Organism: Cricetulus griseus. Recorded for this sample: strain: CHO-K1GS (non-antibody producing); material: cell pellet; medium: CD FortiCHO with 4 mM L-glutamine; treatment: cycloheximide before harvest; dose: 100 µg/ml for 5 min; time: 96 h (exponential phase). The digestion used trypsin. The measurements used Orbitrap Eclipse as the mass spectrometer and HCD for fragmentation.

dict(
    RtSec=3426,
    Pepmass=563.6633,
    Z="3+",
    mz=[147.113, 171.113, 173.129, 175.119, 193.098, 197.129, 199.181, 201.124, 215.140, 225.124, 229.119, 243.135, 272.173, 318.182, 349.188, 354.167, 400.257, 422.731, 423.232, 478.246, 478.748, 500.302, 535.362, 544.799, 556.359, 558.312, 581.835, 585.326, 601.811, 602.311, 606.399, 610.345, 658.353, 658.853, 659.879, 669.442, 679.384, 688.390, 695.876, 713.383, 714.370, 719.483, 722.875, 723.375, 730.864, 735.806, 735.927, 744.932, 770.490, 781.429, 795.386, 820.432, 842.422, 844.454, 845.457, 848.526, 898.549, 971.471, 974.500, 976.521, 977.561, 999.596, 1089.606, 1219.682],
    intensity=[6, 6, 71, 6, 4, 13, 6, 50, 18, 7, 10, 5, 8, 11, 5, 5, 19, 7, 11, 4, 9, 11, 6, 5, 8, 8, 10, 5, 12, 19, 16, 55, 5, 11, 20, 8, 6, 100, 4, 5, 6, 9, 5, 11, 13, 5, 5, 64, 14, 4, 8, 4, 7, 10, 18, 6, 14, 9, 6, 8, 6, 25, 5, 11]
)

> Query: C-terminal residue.
Lysine (K)

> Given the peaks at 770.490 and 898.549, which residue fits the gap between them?
The spacing comes out at 128.059. That corresponds to glutamine (Q), residue mass 128.059.

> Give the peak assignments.
147.113	y1
171.113	IG internal
173.129	a2
197.129	TL-H2O internal
201.124	b2
215.140	TL internal
400.257	y4
500.302	y9^2+
556.359	y5
581.835	y10^2+
610.345	y11^2+
659.879	y12^2+
669.442	y6
679.384	y13-H2O^2+
688.390	y13^2+
735.927	y14-H2O^2+
744.932	y14^2+
770.490	y7
898.549	y8
999.596	y9
1219.682	y11

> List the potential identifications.
SLIGVGYTQTLRPGVK
Probability correct: 99%
Other candidates: n/a

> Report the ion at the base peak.
Peak m/z 688.390 -> y13^2+: the last 13 residues (GVGYTQTLRPGVK), charge 2+.

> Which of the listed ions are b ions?
b2.